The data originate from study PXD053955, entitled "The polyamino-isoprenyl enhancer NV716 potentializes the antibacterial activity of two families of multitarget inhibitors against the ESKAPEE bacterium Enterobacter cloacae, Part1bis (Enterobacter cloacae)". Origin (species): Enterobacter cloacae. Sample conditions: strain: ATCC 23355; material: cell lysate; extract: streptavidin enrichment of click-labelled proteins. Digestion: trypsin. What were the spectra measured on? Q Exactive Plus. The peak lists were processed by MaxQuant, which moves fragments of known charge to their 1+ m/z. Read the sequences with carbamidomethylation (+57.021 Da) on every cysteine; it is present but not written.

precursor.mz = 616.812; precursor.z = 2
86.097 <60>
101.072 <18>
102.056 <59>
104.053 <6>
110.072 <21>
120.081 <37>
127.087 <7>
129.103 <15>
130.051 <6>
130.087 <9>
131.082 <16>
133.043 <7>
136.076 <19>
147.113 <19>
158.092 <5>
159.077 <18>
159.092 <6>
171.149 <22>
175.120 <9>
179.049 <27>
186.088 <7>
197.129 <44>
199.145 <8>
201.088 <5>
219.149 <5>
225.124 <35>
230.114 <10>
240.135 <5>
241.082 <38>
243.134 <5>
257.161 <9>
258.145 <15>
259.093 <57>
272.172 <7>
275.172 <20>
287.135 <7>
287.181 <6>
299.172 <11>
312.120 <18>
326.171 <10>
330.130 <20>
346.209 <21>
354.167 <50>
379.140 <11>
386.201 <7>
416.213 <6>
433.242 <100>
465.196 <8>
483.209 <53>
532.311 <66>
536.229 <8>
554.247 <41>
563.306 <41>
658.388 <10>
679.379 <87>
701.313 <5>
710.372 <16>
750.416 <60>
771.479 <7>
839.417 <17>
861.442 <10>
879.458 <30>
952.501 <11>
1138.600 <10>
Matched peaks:
| m/z | ion |
|---|---|
| 86.097 | Imm-L/I |
| 101.072 | Imm-Q |
| 102.056 | Imm-E |
| 120.081 | Imm-F |
| 129.103 | y1-H2O+ |
| 130.087 | y1-NH3+ |
| 131.082 | internal SA-CO |
| 147.113 | y1+ |
| 159.077 | internal SA |
| 197.129 | a2+ |
| 201.088 | internal EA |
| 225.124 | b2+ |
| 241.082 | internal EE-H2O |
| 243.134 | internal LE |
| 257.161 | y2-H2O+ |
| 258.145 | y2-NH3+ |
| 259.093 | internal EE |
| 275.172 | y2+ |
| 287.135 | internal SAQ |
| 312.120 | internal EEA-H2O |
| 326.171 | a3+ |
| 330.130 | internal EEA |
| 346.209 | y3+ |
| 354.167 | b3+ |
| 386.201 | internal VSAQ |
| 416.213 | y4-NH3+ |
| 433.242 | y4+ |
| 465.196 | b4-H2O+ |
| 483.209 | b4+ |
| 532.311 | y5+ |
| 554.247 | b5+ |
| 679.379 | y6+ |
| 701.313 | b6+ |
| 750.416 | y7+ |
| 861.442 | y8-H2O+ |
| 879.458 | y8+ |
Possible identities: {"[Gln->pyro-Glu]-QLEEAFVSAQK": "secure, 99%"}
Mods: cyclisation to pyroglutamate on the N-terminus; Monoisotopic mass: 1231.6085 Da; Matched intensity: 77%; Cleavages seen: 9 of 10; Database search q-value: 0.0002; Stretches of unproven order: Q1-L2